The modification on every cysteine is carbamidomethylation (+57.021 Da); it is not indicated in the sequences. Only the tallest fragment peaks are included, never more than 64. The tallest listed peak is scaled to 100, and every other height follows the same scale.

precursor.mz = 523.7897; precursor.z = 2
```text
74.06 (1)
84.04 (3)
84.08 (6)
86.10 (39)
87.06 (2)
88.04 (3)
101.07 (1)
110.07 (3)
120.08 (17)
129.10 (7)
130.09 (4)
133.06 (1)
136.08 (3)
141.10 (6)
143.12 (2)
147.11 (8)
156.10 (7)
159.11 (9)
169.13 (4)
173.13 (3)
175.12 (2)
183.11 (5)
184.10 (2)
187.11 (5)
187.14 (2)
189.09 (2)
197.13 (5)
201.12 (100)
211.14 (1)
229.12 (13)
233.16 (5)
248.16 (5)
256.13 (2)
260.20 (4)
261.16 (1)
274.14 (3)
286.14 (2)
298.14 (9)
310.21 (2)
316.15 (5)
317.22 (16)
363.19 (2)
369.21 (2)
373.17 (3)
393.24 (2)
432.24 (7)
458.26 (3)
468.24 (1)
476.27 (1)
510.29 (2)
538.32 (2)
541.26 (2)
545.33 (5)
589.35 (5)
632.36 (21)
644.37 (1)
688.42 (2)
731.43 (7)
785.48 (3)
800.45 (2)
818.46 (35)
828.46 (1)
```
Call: DISVSLDGLK - very strong
Molecular formula: C45H79N11O17 | Calculated monoisotopic mass: 1045.5655 Da | Share of listed intensity explained: 73% | Cleavages seen: 8 of 9 | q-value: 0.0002 | Source protein: GPAT3_4 (MEDL_2351, A0A8S3PYT2) | Observed mass: 1045.565 Da
What each peak is:
| m/z | ion |
|---|---|
| 201.12 | a2 |
| 86.10 | imm L/I |
| 818.46 | y8 |
| 632.36 | y6 |
| 317.22 | y3 |
| 229.12 | b2 |
| 298.14 | b3-H2O |
| 159.11 | internal SV-CO |
| 147.11 | y1 |
| 129.10 | y1-H2O |
| 432.24 | y4 |
| 731.43 | y7 |
| 84.08 | imm K-NH3 |
| 545.33 | y5 |
| 187.11 | internal SV |
| 316.15 | b3 |
| 130.09 | y1-NH3 |
| 260.20 | y2 |
| 373.17 | internal SLDG |
| 88.04 | a1 |
| 274.14 | internal SVS |
| 800.45 | y8-H2O |
| 256.13 | internal SVS-H2O |
| 286.14 | internal LDG |

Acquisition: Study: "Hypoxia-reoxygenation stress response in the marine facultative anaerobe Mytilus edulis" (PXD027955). The sample originates from Mytilus edulis. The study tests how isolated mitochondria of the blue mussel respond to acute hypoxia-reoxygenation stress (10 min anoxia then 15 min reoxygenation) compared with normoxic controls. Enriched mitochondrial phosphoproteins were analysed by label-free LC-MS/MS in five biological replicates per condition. Recorded for this sample: material: digestive gland mitochondria; extract: phosphoprotein enrichment; treatment: hypoxia-reoxygenation (10 min anoxia, 15 min reoxygenation). Protein cleavage by trypsin. Recorded on Q Exactive.